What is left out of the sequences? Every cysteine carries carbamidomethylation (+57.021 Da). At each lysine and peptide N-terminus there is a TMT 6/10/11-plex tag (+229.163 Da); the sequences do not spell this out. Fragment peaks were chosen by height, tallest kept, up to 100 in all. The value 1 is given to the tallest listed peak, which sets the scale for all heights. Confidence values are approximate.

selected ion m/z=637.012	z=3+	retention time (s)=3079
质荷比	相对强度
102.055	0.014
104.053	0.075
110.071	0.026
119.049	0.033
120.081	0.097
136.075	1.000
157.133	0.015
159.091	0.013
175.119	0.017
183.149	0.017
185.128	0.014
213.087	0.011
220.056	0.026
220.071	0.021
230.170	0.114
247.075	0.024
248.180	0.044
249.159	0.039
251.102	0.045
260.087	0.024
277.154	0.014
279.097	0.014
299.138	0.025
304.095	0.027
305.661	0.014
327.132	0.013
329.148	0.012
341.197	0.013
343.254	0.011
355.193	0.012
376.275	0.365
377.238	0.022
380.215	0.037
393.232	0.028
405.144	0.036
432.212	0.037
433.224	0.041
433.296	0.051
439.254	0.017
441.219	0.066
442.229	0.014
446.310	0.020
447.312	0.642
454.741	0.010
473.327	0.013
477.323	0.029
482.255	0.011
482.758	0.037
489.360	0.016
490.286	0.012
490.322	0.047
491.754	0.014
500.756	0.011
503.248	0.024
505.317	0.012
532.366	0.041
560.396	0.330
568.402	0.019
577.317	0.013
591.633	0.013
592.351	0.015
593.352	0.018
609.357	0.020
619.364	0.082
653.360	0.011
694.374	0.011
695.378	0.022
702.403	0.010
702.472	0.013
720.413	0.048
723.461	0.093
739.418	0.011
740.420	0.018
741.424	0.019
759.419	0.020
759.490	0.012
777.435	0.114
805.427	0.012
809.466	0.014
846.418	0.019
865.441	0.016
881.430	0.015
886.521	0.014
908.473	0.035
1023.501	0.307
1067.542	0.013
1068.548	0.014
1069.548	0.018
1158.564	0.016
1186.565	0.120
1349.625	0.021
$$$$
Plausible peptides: {"FIETGMDYYLAK": "99%"}
Modified residues: only the fixed ones
Elemental formula: C84[13C]8H139N15[15N]2O24S
Calculated mass: 1908.0109 Da
Matched intensity: 77%
Measured neutral mass: 1908.014 Da
Residues whose order the peaks leave open: none
Matched peaks:
102.055	Imm-E
104.053	Imm-M
120.081	Imm-F
136.075	Imm-Y
157.133	int(LA-CO)
185.128	int(LA)
230.170	tag ion
247.075	int(MD)
249.159	int(YL-CO)
251.102	int(DY-CO)
277.154	int(YL)
279.097	int(DY)
299.138	int(YY-CO)
304.095	int(GMD)
327.132	int(YY)
376.275	y1+
377.238	b1+
405.144	int(TGMD)
447.312	y2+
490.322	b2+
560.396	y3+
619.364	b3+
702.403	b4-H2O+
720.413	b4+
723.461	y4+
759.419	b5-H2O+
777.435	b5+
886.521	y5+
908.473	b6+
1023.501	b7+
1158.564	a8+
1186.565	b8+
1349.625	b9+

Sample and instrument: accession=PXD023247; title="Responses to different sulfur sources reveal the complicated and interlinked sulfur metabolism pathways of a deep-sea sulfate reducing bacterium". The sample was taken from Oceanidesulfovibrio marinus. Sample details: run type: fraction series; strain: CS1; material: cells. The peptides come from proteins digested with trypsin. The fragmentation method was HCD, and the measurements were made on Q Exactive Plus.